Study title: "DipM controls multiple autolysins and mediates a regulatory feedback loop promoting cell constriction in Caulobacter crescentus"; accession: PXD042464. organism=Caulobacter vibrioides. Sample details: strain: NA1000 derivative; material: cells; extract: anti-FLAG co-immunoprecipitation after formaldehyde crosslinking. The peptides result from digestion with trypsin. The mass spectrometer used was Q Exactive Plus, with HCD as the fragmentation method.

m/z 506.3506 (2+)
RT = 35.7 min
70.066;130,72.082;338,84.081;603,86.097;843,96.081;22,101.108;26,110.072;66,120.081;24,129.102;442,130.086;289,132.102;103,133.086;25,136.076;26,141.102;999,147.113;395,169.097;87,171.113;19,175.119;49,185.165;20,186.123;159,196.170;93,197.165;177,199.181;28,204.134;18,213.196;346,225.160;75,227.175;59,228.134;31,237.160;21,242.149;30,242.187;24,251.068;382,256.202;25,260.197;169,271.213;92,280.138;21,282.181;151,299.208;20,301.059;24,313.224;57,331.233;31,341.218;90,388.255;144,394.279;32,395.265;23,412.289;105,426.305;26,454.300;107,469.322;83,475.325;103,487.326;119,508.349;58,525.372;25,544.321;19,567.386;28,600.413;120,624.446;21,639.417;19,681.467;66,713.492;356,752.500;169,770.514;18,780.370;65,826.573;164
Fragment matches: 147.113 = y1 +K | 260.197 = y2 +L | 331.233 = y3 +A | 388.255 = y4 +G | 487.326 = y5 +V | 600.413 = y6 +I | 713.492 = y7 +L | 826.573 = y8 +L | 186.123 = b1 +[Carbamidomethyl]-K | 299.208 = b2 +L | 412.289 = b3 +L | 525.372 = b4 +I | 624.446 = b5 +V | 681.467 = b6 +G | 752.500 = b7 +A | 129.102 = y1-H2O | 130.086 = y1-NH3 | 242.187 = y2-H2O | 313.224 = y3-H2O | 282.181 = b2-NH3 | 394.279 = b3-H2O | 395.265 = b3-NH3 | 508.349 = b4-NH3 | 271.213 = a2 | 199.181 = internal-LL-CO | 227.175 = internal-LL | 228.134 = internal-VGA | 242.149 = internal-GAL | 341.218 = internal-IVGA | 72.082 = imm. V | 84.081 = imm. K-NH3 | 86.097 = imm. L/I | 101.108 = imm. K
What it could be:
1. [Carbamidomethyl]-KLLIVGALK (0.80)
2. K[Carbamidomethyl]LLIVGALK (0.10)
The peaks do not settle the modification site.
Protein match: Soluble lytic murein transglycosylase SdpA (sdpA, A0A0H3C7P1)
Taxon: Caulobacter vibrioides